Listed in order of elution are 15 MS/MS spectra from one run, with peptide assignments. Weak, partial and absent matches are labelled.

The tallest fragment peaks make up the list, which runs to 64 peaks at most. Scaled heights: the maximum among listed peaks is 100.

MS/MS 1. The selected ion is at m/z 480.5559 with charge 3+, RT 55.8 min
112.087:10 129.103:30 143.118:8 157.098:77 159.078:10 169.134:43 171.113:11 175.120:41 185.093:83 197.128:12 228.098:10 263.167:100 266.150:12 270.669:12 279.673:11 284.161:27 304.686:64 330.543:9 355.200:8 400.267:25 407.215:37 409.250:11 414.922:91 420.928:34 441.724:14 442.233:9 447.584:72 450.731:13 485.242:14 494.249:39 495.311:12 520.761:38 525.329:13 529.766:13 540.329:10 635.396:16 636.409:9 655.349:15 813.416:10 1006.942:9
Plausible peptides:
* SPVASSSADAS[Phospho]PKR [firm, 99%]
Mods: phosphorylation on S11
What each peak is:
175.120 → y1
400.267 → y3
185.093 → b2
284.161 → b3
355.200 → b4
442.233 → b5
540.329 → y5-H3PO4
270.669 → y5-H3PO4^2+
655.349 → y6-H3PO4
813.416 → y8-H3PO4
407.215 → y8-H3PO4^2+
450.731 → y9-H3PO4^2+
494.249 → y10-H3PO4^2+
529.766 → y11-H3PO4^2+
266.150 → b3-H2O
157.098 → a2
112.087 → Imm-R-NH3

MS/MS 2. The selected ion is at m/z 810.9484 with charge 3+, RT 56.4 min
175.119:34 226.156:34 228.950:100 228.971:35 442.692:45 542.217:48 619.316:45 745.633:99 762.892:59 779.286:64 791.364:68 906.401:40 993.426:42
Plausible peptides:
* RMSTSHS[Phospho]DES[Phospho]C[Carbamidomethyl]SDGDSSGGGVR [speculative, 15%]
* RMSTS[Phospho]HSDES[Phospho]C[Carbamidomethyl]SDGDSSGGGVR [speculative, 15%]
* RMS[Phospho]TSHSDES[Phospho]C[Carbamidomethyl]SDGDSSGGGVR [speculative, 10%]
* RMSTS[Phospho]HS[Phospho]DESC[Carbamidomethyl]SDGDSSGGGVR [speculative, 10%]
The site of the modification is ambiguous.
What each peak is (top candidate):
175.119 → y1
619.316 → y7
791.364 → y9
906.401 → y10
993.426 → y11
442.692 → b8-H3PO4^2+

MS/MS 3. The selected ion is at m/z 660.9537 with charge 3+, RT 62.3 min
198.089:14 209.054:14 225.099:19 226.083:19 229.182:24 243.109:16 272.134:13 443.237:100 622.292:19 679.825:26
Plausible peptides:
* QNGPQFSHPSGPHS[Phospho]PGNR [tentative, 45%]
* QNGPQFS[Phospho]HPSGPHSPGNR [speculative, 5%]
* QNGPQFSHPS[Phospho]GPHSPGNR [speculative, 5%]
The site of the modification is ambiguous.
What each peak is (top candidate):
443.237 → y4
243.109 → b2
679.825 → y13-H3PO4^2+
225.099 → b2-H2O
226.083 → b2-NH3
272.134 → a3

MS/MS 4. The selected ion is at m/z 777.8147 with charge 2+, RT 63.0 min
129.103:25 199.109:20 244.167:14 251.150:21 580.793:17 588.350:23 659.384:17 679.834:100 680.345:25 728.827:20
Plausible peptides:
* TPS[Phospho]EAS[Phospho]YASTRPK [tentative, 50%]
* T[Phospho]PS[Phospho]EASYASTRPK [speculative, 15%]
* T[Phospho]PSEAS[Phospho]YASTRPK [speculative, 10%]
The site of the modification is ambiguous.
What each peak is (top candidate):
244.167 → y2
588.350 → y5
659.384 → y6
199.109 → b2
129.103 → y1-H2O
728.827 → parent-H3PO4^2+

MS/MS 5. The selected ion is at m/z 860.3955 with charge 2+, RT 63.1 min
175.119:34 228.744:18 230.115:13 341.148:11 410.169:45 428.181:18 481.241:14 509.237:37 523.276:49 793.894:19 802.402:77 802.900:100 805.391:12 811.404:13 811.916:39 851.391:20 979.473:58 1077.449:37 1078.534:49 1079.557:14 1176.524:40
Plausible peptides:
* QTAGSVVSSNVS[Phospho]PNHR [good, 85%]
Mods: phosphorylation on S12
What each peak is:
175.119 → y1
523.276 → y4
1077.449 → y9
1176.524 → y10
230.115 → b2
979.473 → y9-H3PO4
1078.534 → y10-H3PO4
341.148 → b4-NH3
428.181 → b5-NH3
811.404 → parent-H3PO4^2+
851.391 → parent-H2O^2+

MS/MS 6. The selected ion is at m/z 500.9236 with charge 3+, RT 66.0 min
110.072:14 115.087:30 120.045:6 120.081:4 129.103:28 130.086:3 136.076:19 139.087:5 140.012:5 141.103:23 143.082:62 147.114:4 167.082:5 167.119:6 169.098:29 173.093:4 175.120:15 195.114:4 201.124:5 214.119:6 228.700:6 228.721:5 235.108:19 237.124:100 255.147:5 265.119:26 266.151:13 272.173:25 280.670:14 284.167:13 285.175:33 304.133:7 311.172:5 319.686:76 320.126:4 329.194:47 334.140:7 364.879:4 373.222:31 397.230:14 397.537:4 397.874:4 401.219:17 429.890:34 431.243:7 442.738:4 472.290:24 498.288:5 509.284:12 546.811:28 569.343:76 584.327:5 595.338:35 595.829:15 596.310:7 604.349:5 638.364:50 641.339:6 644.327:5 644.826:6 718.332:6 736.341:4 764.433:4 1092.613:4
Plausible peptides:
* AAAPPASLKSPT[Phospho]PGR [good, 95%]
Mods: phosphorylation on T12
What each peak is:
175.120 → y1
329.194 → y3
304.133 → y5^2+
644.327 → y12^2+
429.890 → y12^3+
143.082 → b2
214.119 → b3
311.172 → b4
509.284 → y5-H3PO4
255.147 → y5-H3PO4^2+
596.310 → y6-H3PO4
498.288 → y10-H3PO4^2+
1092.613 → y11-H3PO4
546.811 → y11-H3PO4^2+
595.338 → y12-H3PO4^2+
115.087 → a2
266.151 → int APP
644.826 → y12^2+ isotope

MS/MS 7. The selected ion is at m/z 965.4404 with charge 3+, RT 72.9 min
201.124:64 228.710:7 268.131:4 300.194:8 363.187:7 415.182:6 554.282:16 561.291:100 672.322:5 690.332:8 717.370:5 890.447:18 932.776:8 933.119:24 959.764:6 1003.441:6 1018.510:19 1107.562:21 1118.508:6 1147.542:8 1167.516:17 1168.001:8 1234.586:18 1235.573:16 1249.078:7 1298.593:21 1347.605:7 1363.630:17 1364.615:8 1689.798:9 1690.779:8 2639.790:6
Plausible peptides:
* SIVSTEHRQS[Phospho]PTQESEQSLEPTSEK [tentative, 50%]
* SIVST[Phospho]EHRQSPTQESEQSLEPTSEK [speculative, 20%]
* SIVS[Phospho]TEHRQSPTQESEQSLEPTSEK [speculative, 20%]
The site of the modification is ambiguous.
What each peak is (top candidate):
363.187 → y3
561.291 → y5
690.332 → y6
890.447 → y8
1018.510 → y9
1234.586 → y11
1363.630 → y12
1689.798 → y15
1347.605 → y23^2+
201.124 → b2
300.194 → b3
1167.516 → b20^2+
672.322 → y6-H2O
1249.078 → y22-H3PO4^2+
1107.562 → b10-H3PO4
554.282 → b10-H3PO4^2+
717.370 → b13-H3PO4^2+
959.764 → parent-NH3^3+
415.182 → int EPTS

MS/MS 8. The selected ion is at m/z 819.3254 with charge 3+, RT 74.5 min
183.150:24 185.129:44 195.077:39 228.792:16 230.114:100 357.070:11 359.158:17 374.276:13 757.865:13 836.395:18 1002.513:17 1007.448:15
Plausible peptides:
* TQETELT[Phospho]DNEDIS[Phospho]EDSDVKK [speculative, 20%]
* TQETELT[Phospho]DNEDISEDS[Phospho]DVKK [speculative, 10%]
* TQET[Phospho]ELTDNEDIS[Phospho]EDSDVKK [speculative, 10%]
* TQET[Phospho]ELTDNEDISEDS[Phospho]DVKK [speculative, 5%]
The site of the modification is ambiguous.
What each peak is (top candidate):
374.276 → y3
230.114 → b2
359.158 → b3
1002.513 → y9-H3PO4

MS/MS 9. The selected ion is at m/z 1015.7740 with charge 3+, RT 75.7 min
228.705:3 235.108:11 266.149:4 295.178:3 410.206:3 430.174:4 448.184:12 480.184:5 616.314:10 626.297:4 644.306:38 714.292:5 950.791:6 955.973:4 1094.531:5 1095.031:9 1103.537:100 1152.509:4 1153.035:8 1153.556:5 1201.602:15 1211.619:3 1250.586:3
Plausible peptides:
* YASGS[Phospho]PVPS[Phospho]EENSNRVTETTTTTTVTR [tentative, 40%]
* YAS[Phospho]GSPVPS[Phospho]EENSNRVTETTTTTTVTR [speculative, 10%]
The site of the modification is ambiguous.
What each peak is (top candidate):
1211.619 → y11
955.973 → y17^2+
1152.509 → y20^2+
1250.586 → y22^2+
235.108 → b2
1103.537 → y20-H3PO4^2+
1201.602 → y22-H3PO4^2+
448.184 → b5-H3PO4
644.306 → b7-H3PO4

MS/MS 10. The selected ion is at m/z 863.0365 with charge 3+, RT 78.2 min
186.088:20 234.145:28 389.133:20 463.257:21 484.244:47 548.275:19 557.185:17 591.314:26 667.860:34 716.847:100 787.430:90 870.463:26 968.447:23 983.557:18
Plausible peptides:
* ANSGEDPVSAEPGS[Phospho]GAIT[Phospho]PVQTQSK [good, 85%]
Mods: phosphorylation on S14 and phosphorylation on T18
What each peak is:
234.145 → y2
463.257 → y4
591.314 → y5
787.430 → y7
968.447 → y8
186.088 → b2
870.463 → y8-H3PO4
983.557 → y9-H3PO4
716.847 → y14-H3PO4^2+
557.185 → b6-NH3
389.133 → int SGED
484.244 → int PVSAE

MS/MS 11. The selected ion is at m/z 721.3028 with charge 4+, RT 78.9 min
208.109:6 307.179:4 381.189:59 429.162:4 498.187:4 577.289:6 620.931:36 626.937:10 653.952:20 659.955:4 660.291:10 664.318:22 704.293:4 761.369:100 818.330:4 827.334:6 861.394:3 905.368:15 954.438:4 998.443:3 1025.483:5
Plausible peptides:
* EEDDSHVIESHEYTSS[Phospho]PVPSEDSVK [speculative, 35%]
* EEDDSHVIESHEYTS[Phospho]SPVPSEDSVK [speculative, 10%]
* EEDDSHVIESHEYT[Phospho]SSPVPSEDSVK [speculative, 5%]
The site of the modification is ambiguous.
What each peak is (top candidate):
577.289 → y5
664.318 → y6
761.369 → y7
381.189 → y7^2+
704.293 → b12^2+
827.334 → b14-H2O^2+
429.162 → int PSED

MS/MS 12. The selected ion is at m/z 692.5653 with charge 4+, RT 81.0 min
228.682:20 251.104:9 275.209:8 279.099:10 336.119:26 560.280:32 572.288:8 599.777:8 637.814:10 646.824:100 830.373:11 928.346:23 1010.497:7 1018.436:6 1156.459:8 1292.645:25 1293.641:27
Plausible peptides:
* KQM[Oxidation]S[Phospho]VEELDYGVPGQTTDTTTDKK [good, 90%]
Mods: oxidation on M3 and phosphorylation on S4
What each peak is:
275.209 → y2
1010.497 → y9
1292.645 → y12
646.824 → y12^2+
928.346 → b7
1156.459 → b9
637.814 → y12-H2O^2+
572.288 → b5-H3PO4
830.373 → b7-H3PO4
251.104 → int DY-CO
279.099 → int DY
336.119 → int DYG
1293.641 → y12 isotope

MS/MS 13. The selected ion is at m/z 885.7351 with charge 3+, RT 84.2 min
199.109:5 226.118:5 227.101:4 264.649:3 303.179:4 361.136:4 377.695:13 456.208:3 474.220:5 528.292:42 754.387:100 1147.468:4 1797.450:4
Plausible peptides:
* ISGSEPSPS[Phospho]PQPLTDDNVPEPQQR [speculative, 30%]
* ISGSEPS[Phospho]PSPQPLTDDNVPEPQQR [speculative, 30%]
The site of the modification is ambiguous.
What each peak is (top candidate):
303.179 → y2
528.292 → y4
264.649 → y4^2+
754.387 → y6
377.695 → y6^2+
474.220 → b5
1147.468 → b11
456.208 → b5-H2O
199.109 → int EP-CO
226.118 → int PQ
227.101 → int EP
361.136 → int SGSE

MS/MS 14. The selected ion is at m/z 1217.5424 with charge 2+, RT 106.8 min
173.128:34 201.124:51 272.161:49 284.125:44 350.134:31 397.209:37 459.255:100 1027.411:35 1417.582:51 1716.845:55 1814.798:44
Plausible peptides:
* SIAYGEPDALINYSQADS[Phospho]PSQK [tentative, 55%]
What each peak is:
459.255 → y4
1027.411 → y9
201.124 → b2
272.161 → b3
173.128 → a2
284.125 → int GEP
350.134 → int YGE
397.209 → int PDAL

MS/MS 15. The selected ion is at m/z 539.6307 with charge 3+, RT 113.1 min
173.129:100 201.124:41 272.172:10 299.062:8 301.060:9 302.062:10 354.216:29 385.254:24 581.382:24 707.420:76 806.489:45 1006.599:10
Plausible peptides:
* TVLAQSLVGS[Phospho]PVLPR [firm, 99%]
Mods: phosphorylation on S10
What each peak is:
272.172 → y2
385.254 → y3
581.382 → y5
201.124 → b2
707.420 → y7-H3PO4
354.216 → y7-H3PO4^2+
806.489 → y8-H3PO4
1006.599 → y10-H3PO4
173.129 → a2

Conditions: The material is from Caenorhabditis elegans. The study asks how C. elegans encodes a learned salt concentration, and seeks neuronal targets of the kinase PKC-1. Neuron-specific proteins were biotinylated by pan-neuronal TurboID and enriched with streptavidin. Total and phosphopeptide profiles were then compared between pkc-1 loss-of-function mutants and worms expressing gain-of-function pkc-1 pan-neuronally, in triplicate. Young adult worms sonicated in PTS buffer; biotinylated proteins enriched on streptavidin agarose; reduced, alkylated, trypsin digested, detergent removed, C18 desalted. Experimental condition: material: whole animals, neuronal proteins labelled by TurboID; genotype: pan-neuronal pkc-1(A160E) gain of function; pan-neuronal TurboID; time: young adult; extract: streptavidin-enriched proteins, phosphopeptides. Digestion protease: trypsin. These are HCD spectra acquired on Q Exactive HF.